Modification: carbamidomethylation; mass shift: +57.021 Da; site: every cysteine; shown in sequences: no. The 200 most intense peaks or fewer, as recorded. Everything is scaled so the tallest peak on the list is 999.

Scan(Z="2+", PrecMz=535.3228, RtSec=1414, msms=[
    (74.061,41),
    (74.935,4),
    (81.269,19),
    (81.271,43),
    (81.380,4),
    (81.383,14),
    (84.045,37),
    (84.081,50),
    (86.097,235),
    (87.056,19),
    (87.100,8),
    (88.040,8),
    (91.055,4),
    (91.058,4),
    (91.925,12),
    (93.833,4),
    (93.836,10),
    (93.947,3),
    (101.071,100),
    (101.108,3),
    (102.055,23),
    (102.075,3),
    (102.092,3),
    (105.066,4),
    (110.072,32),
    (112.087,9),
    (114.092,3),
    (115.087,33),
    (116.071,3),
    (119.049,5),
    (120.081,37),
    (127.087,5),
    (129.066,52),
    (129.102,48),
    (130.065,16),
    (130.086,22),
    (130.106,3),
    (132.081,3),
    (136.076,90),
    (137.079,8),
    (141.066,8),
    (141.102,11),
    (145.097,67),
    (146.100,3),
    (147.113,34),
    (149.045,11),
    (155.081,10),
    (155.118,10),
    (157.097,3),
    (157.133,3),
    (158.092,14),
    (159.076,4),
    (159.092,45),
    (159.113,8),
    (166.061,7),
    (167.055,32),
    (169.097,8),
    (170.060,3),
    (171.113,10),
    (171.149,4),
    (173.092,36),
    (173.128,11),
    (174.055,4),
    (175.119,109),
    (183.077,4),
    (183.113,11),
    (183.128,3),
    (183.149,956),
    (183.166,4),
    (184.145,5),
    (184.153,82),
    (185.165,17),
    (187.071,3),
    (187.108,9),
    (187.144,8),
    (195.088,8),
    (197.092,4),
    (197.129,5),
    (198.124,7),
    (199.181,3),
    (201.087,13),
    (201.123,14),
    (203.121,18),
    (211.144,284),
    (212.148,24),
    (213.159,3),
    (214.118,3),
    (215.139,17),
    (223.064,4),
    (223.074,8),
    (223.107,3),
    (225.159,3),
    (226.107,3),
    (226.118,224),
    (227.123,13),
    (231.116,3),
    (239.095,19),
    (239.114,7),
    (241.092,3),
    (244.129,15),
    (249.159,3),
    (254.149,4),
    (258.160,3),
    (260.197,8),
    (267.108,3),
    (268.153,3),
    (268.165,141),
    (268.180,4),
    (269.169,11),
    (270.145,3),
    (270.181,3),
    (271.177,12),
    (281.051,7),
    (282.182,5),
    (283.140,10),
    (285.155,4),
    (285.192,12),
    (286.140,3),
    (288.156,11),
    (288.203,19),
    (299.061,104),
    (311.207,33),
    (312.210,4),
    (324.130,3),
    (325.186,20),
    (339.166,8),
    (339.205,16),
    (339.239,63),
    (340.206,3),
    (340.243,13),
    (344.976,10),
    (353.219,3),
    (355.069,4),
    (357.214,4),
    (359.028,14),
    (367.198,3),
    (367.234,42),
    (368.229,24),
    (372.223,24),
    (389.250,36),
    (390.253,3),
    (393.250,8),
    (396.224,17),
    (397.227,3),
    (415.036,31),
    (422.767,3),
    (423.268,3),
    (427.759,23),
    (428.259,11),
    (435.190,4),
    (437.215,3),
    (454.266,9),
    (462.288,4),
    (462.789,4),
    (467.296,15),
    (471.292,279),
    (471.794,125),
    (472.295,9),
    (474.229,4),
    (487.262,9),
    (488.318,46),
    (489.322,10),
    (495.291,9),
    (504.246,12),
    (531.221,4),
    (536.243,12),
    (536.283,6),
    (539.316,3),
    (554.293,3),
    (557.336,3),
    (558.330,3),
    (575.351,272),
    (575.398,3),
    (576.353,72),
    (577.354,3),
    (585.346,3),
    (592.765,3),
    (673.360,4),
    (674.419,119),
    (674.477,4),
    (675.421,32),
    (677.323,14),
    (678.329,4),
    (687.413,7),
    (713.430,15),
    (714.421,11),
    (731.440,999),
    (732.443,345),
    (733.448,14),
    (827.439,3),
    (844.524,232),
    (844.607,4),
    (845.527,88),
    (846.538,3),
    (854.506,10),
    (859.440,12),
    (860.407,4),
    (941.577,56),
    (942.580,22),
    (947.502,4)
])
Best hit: GAPIGVSVTLR
Match confidence: 99%
Mods: none
Calculated mass: 1068.6291 Da
Error: +1.8 ppm
Matched intensity: 79%
Bond coverage: 9 of 10
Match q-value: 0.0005
Order not fixed by the main ion series: G1-A2
Annotation: 175.119 [y1]; 288.203 [y2]; 389.250 [y3]; 488.318 [y4]; 575.351 [y5]; 674.419 [y6]; 731.440 [y7]; 844.524 [y8]; 422.767 [y8^2]; 941.577 [y9]; 471.292 [y9^2]; 129.066 [b2]; 226.118 [b3]; 339.205 [b4]; 396.224 [b5]; 495.291 [b6]; 158.092 [y1-17]; 271.177 [y2-17]; 372.223 [y3-17]; 557.336 [y5-18]; 558.330 [y5-17]; 713.430 [y7-18]; 462.288 [y9-18^2]; 101.071 [a2]; 198.124 [a3]; 311.207 [a4]; 368.229 [a5]; 467.296 [a6]; 129.102 [internal GV-28]; 141.102 [internal AP-28]; 157.097 [internal GV]; 159.113 [internal VS-28]; 169.097 [internal AP]; 171.113 [internal IG]; 173.128 [internal VT-28]; 183.113 [internal VT-18]; 183.149 [internal PI-28]; 187.108 [internal VS]; 187.144 [internal TL-28]; 197.129 [internal TL-18]; 201.123 [internal VT]; 211.144 [internal PI]; 215.139 [internal TL]; 244.129 [internal GVS]; 268.165 [internal PIG]; 270.145 [internal SVT-18]; 270.181 [internal IGV]; 282.182 [internal API]; 288.156 [internal SVT]; 357.214 [internal IGVS]; 367.234 [internal PIGV]; 454.266 [internal PIGVS]; 74.061 [Imm-T]; 86.097 [Imm-L/I]; 112.087 [Imm-R-17]; 87.100 [Imm-L/I M+1]; 102.075 [a2 M+1]; 130.106 [internal GV-28 M+1]; 184.153 [internal PI-28 M+1]; 212.148 [internal PI M+1]; 227.123 [b3 M+1]; 269.169 [internal PIG M+1]; 312.210 [a4 M+1]; 340.206 [b4 M+1]; 390.253 [y3 M+1]; 397.227 [b5 M+1]; 423.268 [y8^2 M+1]; 462.789 [y9-18^2 M+1]; 471.794 [y9^2 M+1]; 472.295 [y9^2 M+2]; 489.322 [y4 M+1]; 576.353 [y5 M+1]; 577.354 [y5 M+2]; 675.421 [y6 M+1]; 732.443 [y7 M+1]; 733.448 [y7 M+2]; 845.527 [y8 M+1]; 846.538 [y8 M+2]; 942.580 [y9 M+1]

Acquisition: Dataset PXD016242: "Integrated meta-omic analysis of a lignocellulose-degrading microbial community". Experimental condition: organism: SEM1b microbial consortium (Ruminiclostridium thermocellum, Coprothermobacter proteolyticus, Methanothermobacter thermautotrophicus and others); material: cells from culture; medium: spruce cellulose medium; time: 13 h. The enzyme used for digestion was trypsin. The peptide ions were fragmented by HCD; the mass spectrometer was Q Exactive.